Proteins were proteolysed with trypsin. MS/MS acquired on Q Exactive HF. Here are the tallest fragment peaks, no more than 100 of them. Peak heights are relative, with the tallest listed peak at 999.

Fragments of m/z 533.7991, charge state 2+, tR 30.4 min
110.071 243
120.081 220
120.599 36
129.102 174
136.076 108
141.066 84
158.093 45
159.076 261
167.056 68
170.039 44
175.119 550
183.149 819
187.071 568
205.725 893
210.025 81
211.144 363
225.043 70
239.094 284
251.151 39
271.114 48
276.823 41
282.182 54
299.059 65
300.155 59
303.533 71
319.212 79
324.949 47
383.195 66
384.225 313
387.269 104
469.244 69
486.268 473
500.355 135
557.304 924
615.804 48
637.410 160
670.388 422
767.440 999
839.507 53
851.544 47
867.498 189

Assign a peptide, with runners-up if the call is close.
GELPIAPVDR
Confidence: firm, 99%
Could also be: none found

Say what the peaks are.
- 175.119: y1
- 486.268: y4
- 557.304: y5
- 670.388: y6
- 767.440: y7
- 384.225: y7²⁺
- 187.071: b2
- 300.155: b3
- 158.093: y1-NH3
- 469.244: y4-NH3
- 159.076: a2
- 183.149: internal-LP-CO
- 211.144: internal-LP
- 282.182: internal-PIA
- 383.195: internal-APVD

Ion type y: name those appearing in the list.
y1, y4, y5, y6 and y7.